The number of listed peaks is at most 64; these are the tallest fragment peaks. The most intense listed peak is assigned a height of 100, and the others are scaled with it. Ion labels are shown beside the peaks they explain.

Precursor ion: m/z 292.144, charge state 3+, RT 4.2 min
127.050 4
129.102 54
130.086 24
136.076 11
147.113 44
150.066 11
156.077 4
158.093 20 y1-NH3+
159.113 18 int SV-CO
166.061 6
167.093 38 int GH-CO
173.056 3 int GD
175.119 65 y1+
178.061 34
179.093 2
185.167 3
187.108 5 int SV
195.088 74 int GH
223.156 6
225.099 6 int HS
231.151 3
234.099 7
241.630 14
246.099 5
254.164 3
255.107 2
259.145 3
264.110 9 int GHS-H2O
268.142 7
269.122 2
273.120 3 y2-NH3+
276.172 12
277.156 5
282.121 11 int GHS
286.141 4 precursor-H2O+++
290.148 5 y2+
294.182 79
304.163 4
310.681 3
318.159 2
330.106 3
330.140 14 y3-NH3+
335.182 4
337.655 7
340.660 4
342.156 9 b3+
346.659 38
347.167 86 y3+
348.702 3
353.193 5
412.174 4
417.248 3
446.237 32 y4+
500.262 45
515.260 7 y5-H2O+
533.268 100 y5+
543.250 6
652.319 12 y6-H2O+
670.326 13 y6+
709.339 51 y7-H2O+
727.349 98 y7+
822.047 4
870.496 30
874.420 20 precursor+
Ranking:
1) FGHSVGDR, high
Modifications: none
Explained intensity: 58%
Bond coverage: 7 of 7
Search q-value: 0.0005
Protein: Inter-alpha-trypsin inhibitor heavy chain H4 (ITIH4, Q3T052)
Residues the ladder does not order: none

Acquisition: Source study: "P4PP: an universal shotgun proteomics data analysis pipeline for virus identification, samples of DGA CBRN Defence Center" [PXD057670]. Sample conditions: strain: Vero; material: cell culture supernatant; extract: SP3 bead-based trypsin digest. Digested with trypsin. Analysis was carried out on Q Exactive.